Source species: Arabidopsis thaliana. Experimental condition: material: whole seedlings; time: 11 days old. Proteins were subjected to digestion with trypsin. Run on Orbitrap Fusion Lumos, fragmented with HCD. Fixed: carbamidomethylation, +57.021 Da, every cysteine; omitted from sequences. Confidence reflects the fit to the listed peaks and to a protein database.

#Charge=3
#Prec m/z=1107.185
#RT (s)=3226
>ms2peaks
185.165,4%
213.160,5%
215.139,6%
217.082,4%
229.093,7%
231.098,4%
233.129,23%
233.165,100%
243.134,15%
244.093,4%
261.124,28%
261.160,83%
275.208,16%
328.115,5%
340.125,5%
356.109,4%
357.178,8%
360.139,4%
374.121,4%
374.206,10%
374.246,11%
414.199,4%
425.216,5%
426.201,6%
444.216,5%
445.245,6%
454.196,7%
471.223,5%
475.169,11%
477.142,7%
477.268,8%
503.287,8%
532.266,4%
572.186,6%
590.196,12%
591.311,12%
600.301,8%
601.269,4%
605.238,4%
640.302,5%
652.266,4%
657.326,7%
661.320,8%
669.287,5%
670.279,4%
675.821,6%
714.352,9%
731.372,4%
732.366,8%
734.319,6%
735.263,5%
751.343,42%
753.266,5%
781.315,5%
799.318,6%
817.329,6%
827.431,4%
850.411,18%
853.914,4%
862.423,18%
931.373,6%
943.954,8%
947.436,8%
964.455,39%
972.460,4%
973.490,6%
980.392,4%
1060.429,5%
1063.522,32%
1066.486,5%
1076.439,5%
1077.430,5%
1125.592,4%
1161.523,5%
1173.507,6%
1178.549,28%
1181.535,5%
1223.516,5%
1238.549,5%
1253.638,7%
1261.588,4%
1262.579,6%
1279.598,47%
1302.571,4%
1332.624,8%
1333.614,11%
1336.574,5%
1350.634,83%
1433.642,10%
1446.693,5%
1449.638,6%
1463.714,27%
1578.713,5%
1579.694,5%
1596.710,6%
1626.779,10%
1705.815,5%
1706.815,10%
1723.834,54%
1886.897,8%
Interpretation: FIIENGGIDTEEDYPYIATDVNVCNSDKK - 99%
Explained intensity: 83%; Bonds covered: 19 of 28; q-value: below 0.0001; Measured neutral mass: 3318.533 Da; Stretches of unproven order: F1-I2, N5-G7, D9-D13, S26-D27
Fragment assignments:
215.139 → IE-CO internal
217.082 → DT internal
229.093 → NGG internal
231.098 → TE internal
233.129 → YP-CO internal
233.165 → a2
243.134 → IE internal
244.093 → EN internal
261.124 → YP internal
261.160 → b2
275.208 → y2
356.109 → EED-H2O internal
357.178 → IEN internal
360.139 → TEE internal
374.121 → EED internal
374.206 → PYI internal
374.246 → b3
414.199 → IENG internal
445.245 → PYIA internal
475.169 → DTEE internal
477.142 → CNSD internal
477.268 → y4
503.287 → b4
532.266 → y9 2+
591.311 → y5
600.301 → b5-NH3
640.302 → y11 2+
657.326 → b6-NH3
661.320 → PYIATD internal
675.821 → y12 2+
714.352 → b7-NH3
731.372 → b7
732.366 → y13 2+
734.319 → y6-NH3
751.343 → y6
827.431 → b8-NH3
850.411 → y7
853.914 → y15-NH3 2+
862.423 → y15 2+
943.954 → y16 2+
947.436 → y8-NH3
964.455 → y8
1063.522 → y9
1161.523 → y10-NH3
1178.549 → y10
1238.549 → y21 2+
1261.588 → y11-H2O
1262.579 → y11-NH3
1279.598 → y11
1332.624 → y12-H2O
1333.614 → y12-NH3
1350.634 → y12
1433.642 → b13
1446.693 → y13-NH3
1463.714 → y13
1578.713 → b14-H2O
1579.694 → b14-NH3
1596.710 → b14
1626.779 → y14
1705.815 → y15-H2O
1706.815 → y15-NH3
1723.834 → y15
1886.897 → y16